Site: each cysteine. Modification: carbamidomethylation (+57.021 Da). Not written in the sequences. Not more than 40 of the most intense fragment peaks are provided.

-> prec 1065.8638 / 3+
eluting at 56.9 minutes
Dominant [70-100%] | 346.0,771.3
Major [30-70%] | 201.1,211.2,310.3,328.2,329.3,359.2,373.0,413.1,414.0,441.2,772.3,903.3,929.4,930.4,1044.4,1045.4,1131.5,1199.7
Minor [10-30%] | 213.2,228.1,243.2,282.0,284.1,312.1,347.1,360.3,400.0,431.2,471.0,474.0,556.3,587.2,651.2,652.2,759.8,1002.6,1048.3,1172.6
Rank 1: ETDLPIMLNVSM(ox)HEQGVLQDGTPLSDALR
Confidence: 50%
Other contenders: ETDLPIM(ox)LNVSMHEQGVLQDGTPLSDALR 40%
The peaks do not settle the modification site.
Protein match: Bifunctional homocysteine S-methyltransferase/5,10-methylenetetrahydrofolate reductase (yitJ, O06745) | Neutral mass: 3194.570 Da
Matched peaks, assuming the first:
346.0 b3
771.3 y7
929.4 y9
359.2 y3
1044.4 y10
930.4 y9+i
587.2 y11^2
1172.6 y11
431.2 a4
556.3 b5
651.2 b6-H2O

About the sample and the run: Sample origin: Bacillus subtilis subsp. subtilis NCIB 3610 = ATCC 6051 = DSM 10. Time-resolved study of metabolic remodeling during pellicle biofilm development in Bacillus subtilis, combining metabolomics, transcriptomics and proteomics. Biofilm cells were sampled at time points from 8 to 32 hours of growth; these runs are proteomic analyses of late biofilm time points. Conditions of this sample: strain: NCIB 3610; material: pellicle biofilm cells; time: 28 h. Digest: trypsin. Fragmentation method: HCD. Fragment m/z values are accurate only to about 0.5.